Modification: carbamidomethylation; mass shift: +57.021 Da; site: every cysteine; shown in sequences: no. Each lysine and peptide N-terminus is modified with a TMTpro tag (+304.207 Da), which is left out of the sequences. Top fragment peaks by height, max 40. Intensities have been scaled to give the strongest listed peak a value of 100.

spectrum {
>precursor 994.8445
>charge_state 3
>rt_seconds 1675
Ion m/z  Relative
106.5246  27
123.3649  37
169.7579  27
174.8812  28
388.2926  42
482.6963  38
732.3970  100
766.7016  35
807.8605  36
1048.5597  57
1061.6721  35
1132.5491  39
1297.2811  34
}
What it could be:
1) QGGGQPSSFSPGQSQVTPQDQEK, 0.60
2) another sequence or form, 0.40
Precursor neutral mass: 2981.512 Da
Peak annotations: {"1048.5597": "y6+", "732.3970": "b5+", "1132.5491": "b9-H2O+"}

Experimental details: Organism of origin: Mus musculus. Experimental condition: material: medial prefrontal cortex. Protein cleavage by trypsin. Mass spectrometer used: Orbitrap Fusion Lumos.